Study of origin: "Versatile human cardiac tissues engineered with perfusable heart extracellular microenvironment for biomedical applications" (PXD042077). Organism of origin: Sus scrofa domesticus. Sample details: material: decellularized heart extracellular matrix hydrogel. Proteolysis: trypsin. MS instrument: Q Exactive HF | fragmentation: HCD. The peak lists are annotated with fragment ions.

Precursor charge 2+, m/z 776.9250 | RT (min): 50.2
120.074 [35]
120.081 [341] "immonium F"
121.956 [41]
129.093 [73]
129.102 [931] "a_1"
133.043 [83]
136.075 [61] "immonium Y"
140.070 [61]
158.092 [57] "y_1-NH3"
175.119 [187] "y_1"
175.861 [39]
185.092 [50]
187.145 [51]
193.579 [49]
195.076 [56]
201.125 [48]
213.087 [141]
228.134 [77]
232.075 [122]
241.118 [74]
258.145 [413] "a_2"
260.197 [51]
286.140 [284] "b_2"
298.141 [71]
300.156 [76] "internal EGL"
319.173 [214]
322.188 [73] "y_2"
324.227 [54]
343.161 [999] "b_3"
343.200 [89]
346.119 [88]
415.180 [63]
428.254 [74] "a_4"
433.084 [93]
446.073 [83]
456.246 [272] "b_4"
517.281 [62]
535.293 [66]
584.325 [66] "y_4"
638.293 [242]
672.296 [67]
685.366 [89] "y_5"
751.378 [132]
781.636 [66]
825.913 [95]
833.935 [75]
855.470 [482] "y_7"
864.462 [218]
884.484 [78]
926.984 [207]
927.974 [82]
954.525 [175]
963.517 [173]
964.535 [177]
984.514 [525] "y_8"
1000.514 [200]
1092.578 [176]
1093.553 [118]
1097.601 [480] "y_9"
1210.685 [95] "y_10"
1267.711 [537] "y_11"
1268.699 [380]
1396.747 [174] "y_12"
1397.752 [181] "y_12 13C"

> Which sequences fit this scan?
[Carbamidomethyl]-VEGLLEGLTYVFR (confidence 85%) or something unlisted (confidence 15%)

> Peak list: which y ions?
y1, y2, y4, y5, y7, y8, y9, y10, y11 and y12.

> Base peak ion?
The peak at m/z 343.161 is b_3: the first 3 residues (VEG), charge 1+.

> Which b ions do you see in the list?
b2, b3 and b4.